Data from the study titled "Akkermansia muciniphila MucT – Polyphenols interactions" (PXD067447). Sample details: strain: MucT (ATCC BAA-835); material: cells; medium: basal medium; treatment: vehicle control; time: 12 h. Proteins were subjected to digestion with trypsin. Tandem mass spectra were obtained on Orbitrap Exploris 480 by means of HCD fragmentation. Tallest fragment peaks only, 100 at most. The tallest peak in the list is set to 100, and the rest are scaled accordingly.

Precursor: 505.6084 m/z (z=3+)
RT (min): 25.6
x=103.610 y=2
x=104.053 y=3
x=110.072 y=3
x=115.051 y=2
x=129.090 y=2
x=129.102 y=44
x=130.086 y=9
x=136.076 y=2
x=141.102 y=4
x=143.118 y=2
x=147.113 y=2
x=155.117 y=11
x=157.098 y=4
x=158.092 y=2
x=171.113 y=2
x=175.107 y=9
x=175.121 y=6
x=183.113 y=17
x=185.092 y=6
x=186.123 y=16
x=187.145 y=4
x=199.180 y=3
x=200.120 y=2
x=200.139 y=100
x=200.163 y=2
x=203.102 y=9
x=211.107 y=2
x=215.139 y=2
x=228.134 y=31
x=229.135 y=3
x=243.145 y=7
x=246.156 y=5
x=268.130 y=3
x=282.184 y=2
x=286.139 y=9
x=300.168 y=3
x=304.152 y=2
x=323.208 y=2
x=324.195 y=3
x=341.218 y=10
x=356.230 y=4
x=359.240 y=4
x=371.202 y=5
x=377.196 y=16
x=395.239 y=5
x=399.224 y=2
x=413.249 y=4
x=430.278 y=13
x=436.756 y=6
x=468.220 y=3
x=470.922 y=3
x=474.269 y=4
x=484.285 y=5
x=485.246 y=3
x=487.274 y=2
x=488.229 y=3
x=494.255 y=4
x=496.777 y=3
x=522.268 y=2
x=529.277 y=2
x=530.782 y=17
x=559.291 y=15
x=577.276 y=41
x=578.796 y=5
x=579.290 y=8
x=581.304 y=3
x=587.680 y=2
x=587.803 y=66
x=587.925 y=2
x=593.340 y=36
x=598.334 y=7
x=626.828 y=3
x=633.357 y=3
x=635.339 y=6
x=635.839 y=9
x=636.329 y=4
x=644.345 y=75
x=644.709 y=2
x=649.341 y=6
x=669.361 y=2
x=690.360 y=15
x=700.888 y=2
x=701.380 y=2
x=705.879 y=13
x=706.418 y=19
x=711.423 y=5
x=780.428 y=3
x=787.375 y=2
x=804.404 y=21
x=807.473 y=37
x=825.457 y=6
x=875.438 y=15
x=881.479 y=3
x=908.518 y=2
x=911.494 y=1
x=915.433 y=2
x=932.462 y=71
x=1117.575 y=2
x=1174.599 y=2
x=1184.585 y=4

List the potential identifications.
NLLGGKGANLAEMAR
Match confidence: 99%

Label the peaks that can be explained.
  175.121 y(1)
  246.156 y(2)
  377.196 y(3)
  577.276 y(5)
  690.360 y(6)
  804.404 y(7)
  875.438 y(8)
  932.462 y(9)
  530.782 y(10)²⁺
  1117.575 y(11)
  559.291 y(11)²⁺
  1174.599 y(12)
  587.803 y(12)²⁺
  644.345 y(13)²⁺
  700.888 y(14)²⁺
  228.134 b(2)
  341.218 b(3)
  825.457 b(9)
  635.339 b(13)²⁺
  158.092 y(1)-NH3
  488.229 y(4)-H2O
  787.375 y(7)-NH3
  915.433 y(9)-NH3
  522.268 y(10)-NH3²⁺
  578.796 y(12)-H2O²⁺
  579.290 y(12)-NH3²⁺
  211.107 b(2)-NH3
  323.208 b(3)-H2O
  324.195 b(3)-NH3
  496.777 b(11)-NH3²⁺
  200.139 a(2)
  115.051 internal GG
  143.118 internal LG-CO
  171.113 internal LG
  186.123 internal GK
  243.145 internal GGK
  300.168 internal GGKG
  356.230 internal LGGK
  371.202 internal KGAN
  104.053 M immonium
  229.135 b(2) 13C
  635.839 b(13)²⁺ 13C